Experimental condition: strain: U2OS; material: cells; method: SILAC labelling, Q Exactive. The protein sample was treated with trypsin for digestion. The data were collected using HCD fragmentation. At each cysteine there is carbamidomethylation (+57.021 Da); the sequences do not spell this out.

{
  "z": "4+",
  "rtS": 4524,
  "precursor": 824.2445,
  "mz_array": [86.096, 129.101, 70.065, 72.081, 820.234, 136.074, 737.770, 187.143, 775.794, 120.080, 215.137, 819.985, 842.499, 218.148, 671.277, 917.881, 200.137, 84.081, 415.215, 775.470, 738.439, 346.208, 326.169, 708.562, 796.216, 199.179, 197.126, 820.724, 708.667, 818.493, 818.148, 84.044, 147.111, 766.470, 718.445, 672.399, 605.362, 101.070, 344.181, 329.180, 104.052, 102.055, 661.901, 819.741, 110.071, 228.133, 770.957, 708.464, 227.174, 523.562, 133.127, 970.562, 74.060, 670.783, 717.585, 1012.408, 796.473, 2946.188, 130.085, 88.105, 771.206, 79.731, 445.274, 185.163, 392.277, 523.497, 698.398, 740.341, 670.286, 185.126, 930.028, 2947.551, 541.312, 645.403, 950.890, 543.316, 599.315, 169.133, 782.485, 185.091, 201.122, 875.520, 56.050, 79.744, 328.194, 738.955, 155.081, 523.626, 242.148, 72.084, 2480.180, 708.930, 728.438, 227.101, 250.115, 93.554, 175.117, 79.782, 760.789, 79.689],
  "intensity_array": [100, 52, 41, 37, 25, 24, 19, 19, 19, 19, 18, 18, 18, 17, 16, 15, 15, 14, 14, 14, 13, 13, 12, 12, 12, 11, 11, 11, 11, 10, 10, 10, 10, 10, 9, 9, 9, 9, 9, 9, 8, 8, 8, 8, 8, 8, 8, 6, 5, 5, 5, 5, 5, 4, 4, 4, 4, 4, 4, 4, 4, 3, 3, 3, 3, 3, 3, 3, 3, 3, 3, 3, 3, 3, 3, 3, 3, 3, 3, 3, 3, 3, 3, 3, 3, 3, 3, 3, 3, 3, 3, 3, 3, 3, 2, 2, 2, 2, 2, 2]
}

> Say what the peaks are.
y1 147.11; y1++ 74.06; y2 218.15; y3 346.21; y4 445.27; y6 672.40; y8 842.50; y9 970.56; y16++ 930.03; y19+++ 738.44; y24+++ 917.88; b2 215.14; b3 344.18; b4 415.22; b5 543.32; b9+++ 328.19; b10++ 541.31; b11++ 605.36; b12++ 661.90; b13++ 718.45; b14++ 782.49; b17+++ 645.40; b19+++ 737.77; b20+++ 775.47; b21+++ 818.15; y1-H2O 129.10; y1-NH3 130.09; y2-H2O 200.14; y2-NH3 201.12; y3-NH3 329.18; b2-H2O 197.13; b3-H2O 326.17; a2 187.14; prec-H2O++++ 819.74; prec-NH3++++ 819.99; int(LI-CO) 199.18; int(LI) 227.17; int(IN) 228.13; int(IQ) 242.15; imm(P) 70.07; imm(V) 72.08; imm(E-H2O) 84.04; imm(K-NH3) 84.08; imm(L/I) 86.10; imm(Q) 101.07; imm(E) 102.06; imm(Y) 136.07; prec-NH3++++ iso1 820.23

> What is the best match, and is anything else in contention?
LTEAKPVDKVKLIKEIKNYIQGINLVQAK
Certainty: very strong, 99%
Runners-up: -

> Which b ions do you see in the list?
b2, b3, b4, b5, b9, b10, b11, b12, b13, b14, b17, b19, b20 and b21.

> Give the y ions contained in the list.
y1, y2, y3, y4, y6, y8, y9, y16, y19 and y24.

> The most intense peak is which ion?
Peak at m/z 86.096, assigned imm(L/I): the immonium ion of leucine or isoleucine.

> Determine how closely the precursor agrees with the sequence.
The theoretical value, m/z 824.2444, yields a relative error of +0.1 ppm.